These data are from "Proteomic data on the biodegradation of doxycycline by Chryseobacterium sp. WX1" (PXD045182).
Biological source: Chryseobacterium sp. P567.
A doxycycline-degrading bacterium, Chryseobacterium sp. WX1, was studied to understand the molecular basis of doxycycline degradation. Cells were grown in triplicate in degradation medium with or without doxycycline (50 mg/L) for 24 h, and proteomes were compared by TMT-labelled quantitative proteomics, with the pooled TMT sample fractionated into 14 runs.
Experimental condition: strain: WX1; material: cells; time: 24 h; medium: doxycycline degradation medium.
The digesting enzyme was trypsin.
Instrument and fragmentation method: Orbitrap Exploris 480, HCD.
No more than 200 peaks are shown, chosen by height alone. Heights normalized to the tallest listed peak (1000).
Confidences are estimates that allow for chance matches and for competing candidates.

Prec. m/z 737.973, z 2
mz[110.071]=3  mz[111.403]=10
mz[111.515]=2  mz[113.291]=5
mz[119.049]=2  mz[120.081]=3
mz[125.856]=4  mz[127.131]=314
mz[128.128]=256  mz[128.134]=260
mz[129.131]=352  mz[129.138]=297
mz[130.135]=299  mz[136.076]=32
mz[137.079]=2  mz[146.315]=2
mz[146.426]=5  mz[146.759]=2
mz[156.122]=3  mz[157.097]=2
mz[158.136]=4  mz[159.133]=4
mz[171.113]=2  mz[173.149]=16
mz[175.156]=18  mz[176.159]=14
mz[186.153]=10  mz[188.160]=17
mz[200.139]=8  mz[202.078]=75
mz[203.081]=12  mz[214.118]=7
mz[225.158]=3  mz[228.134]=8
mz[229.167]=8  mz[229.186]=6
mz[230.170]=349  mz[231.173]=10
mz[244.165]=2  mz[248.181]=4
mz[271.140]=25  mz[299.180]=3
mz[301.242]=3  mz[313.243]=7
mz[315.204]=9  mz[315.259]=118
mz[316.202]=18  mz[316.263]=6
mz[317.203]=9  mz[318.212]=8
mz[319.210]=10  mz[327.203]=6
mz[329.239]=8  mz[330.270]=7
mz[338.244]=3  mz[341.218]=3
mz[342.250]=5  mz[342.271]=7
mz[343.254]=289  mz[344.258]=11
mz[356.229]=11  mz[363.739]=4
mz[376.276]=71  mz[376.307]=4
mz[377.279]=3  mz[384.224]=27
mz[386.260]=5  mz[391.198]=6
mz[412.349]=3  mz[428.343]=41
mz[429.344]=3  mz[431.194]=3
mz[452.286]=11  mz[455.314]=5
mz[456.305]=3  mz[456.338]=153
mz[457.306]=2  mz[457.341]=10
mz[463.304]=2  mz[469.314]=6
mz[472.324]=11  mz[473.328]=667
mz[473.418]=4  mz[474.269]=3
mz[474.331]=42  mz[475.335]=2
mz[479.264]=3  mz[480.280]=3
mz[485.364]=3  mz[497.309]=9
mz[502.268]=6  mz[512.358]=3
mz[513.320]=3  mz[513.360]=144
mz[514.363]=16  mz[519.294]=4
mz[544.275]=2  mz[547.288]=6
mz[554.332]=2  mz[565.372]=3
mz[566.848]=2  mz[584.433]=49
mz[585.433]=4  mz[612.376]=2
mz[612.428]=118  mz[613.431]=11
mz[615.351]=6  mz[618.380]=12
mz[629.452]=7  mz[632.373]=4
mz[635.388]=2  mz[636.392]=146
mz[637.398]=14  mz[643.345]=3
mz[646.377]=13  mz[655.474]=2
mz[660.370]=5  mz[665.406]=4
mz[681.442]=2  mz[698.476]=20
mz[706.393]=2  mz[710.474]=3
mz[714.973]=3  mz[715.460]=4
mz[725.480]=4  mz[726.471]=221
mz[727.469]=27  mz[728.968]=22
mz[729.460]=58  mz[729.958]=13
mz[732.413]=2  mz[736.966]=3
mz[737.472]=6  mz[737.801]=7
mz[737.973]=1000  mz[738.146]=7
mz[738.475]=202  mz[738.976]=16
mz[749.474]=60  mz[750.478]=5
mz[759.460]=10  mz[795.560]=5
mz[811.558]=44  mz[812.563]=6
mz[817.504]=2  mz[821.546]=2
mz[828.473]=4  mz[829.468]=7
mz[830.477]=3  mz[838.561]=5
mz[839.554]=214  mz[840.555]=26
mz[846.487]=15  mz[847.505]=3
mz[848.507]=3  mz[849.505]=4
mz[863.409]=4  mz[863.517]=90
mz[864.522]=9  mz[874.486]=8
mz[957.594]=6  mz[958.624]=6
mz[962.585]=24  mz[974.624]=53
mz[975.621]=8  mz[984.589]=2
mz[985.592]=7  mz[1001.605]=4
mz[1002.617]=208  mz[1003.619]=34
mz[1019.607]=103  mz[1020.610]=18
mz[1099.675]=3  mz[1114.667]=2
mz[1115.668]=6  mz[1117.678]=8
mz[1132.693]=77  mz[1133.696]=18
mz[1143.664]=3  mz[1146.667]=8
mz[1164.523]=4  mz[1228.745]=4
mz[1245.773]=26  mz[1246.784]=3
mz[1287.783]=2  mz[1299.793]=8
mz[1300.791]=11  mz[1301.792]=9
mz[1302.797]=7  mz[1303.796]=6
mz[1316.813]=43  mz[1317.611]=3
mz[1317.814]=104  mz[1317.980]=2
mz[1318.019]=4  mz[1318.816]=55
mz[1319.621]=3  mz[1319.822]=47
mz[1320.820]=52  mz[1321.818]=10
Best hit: (tmt)-LIGVNLYPK(tmt) [0.99]
Molecular formula: C65[13C]8H121N13[15N]2O16; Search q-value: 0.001; Observed mass: 1473.931 Da; Residues whose order the peaks leave open: none
Ions assigned: 127.131 (reporter) | 128.128 (reporter) | 128.134 (reporter) | 129.131 (reporter) | 129.138 (reporter) | 130.135 (reporter) | 136.076 (Imm-Y) | 137.079 (Imm-Y isotope) | 157.097 (GV internal) | 171.113 (IG internal) | 200.139 (NL-CO internal) | 214.118 (VN internal) | 228.134 (NL internal) | 230.170 (whole tag) | 231.173 (whole tag isotope) | 271.140 (GVN internal) | 315.259 (a1) | 316.263 (a1 isotope) | 327.203 (VNL internal) | 343.254 (b1) | 344.258 (b1 isotope) | 376.276 (y1) | 377.279 (y1 isotope) | 384.224 (IGVN internal) | 391.198 (NLY internal) | 428.343 (a2) | 429.344 (a2 isotope) | 455.314 (y2-H2O) | 456.305 (y2-NH3) | 456.338 (b2) | 457.341 (b2 isotope) | 473.328 (y2) | 474.331 (y2 isotope) | 475.335 (y2 2nd isotope) | 485.364 (a3) | 513.360 (b3) | 514.363 (b3 isotope) | 566.848 (y8++) | 584.433 (a4) | 585.433 (a4 isotope) | 612.428 (b4) | 613.431 (b4 isotope) | 618.380 (y3-H2O) | 636.392 (y3) | 637.398 (y3 isotope) | 698.476 (a5) | 726.471 (b5) | 727.469 (b5 isotope) | 728.968 (parent-H2O++) | 729.460 (parent-NH3++) | 729.958 (parent-NH3++ isotope) | 737.973 (parent++) | 738.475 (parent++ isotope) | 738.976 (parent++ 2nd isotope) | 749.474 (y4) | 750.478 (y4 isotope) | 811.558 (a6) | 812.563 (a6 isotope) | 821.546 (b6-H2O) | 839.554 (b6) | 840.555 (b6 isotope) | 846.487 (y5-NH3) | 863.517 (y5) | 864.522 (y5 isotope) | 962.585 (y6) | 974.624 (a7) | 975.621 (a7 isotope) | 985.592 (b7-NH3) | 1002.617 (b7) | 1003.619 (b7 isotope) | 1019.607 (y7) | 1020.610 (y7 isotope) | 1099.675 (b8) | 1115.668 (y8-NH3) | 1132.693 (y8) | 1133.696 (y8 isotope)